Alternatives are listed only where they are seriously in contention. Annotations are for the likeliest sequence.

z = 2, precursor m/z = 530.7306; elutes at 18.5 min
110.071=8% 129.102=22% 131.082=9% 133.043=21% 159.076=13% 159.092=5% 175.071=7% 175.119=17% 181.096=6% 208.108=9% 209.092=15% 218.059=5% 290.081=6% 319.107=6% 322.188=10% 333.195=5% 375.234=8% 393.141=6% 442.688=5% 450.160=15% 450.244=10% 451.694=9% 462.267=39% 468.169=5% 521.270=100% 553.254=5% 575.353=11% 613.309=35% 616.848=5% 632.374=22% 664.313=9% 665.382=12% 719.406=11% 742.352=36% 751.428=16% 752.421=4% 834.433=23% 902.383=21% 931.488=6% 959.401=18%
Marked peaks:
- y(1) +R, 175.119
- y(2) +F, 322.188
- y(3) +Q, 450.244
- y(4) +Y, 613.309
- y(5) +E, 742.352
- y(6) +C[+57.0215], 902.383
- y(6)++, 451.694
- y(7) +G, 959.401
- b(2) +TG, 159.076
- b(3) +C[+57.0215], 319.107
- y(6)-H2O++, 442.688
- a(2), 131.082
- immonium C(cam), 133.043
Candidate sequences:
* TGC[+57.0215]EYQFR 99%
Mods: carbamidomethylation on C3
Calculated monoisotopic mass: 1059.4444 Da
Matched intensity: 35%
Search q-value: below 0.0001
Protein match: Titin (Ttn, A2ASS6)
Location: 24096-24103
Organism: Mus musculus
Measured neutral mass: 1059.447 Da
Stretches of unproven order: none
Likely interfering peptide: QPDSGISSIR (2+), giving y(3) 375.234, y(4) 462.267, y(5) 575.353, y(6) 632.374, y(7) 719.406, y(8) 834.433, y(9) 931.488

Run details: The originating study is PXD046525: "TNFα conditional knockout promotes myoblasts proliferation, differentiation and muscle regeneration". The sample derives from Mus musculus. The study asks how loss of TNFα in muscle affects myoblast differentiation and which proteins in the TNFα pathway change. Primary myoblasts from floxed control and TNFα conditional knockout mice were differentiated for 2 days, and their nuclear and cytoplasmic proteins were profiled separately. Recorded for this sample: material: primary myoblasts; genotype: floxed control (Tnf flox); time: 2 days differentiation; extract: nuclear protein fraction. The protein sample was treated with trypsin for digestion. Note that the data were acquired on Orbitrap Exploris 480 with HCD fragmentation.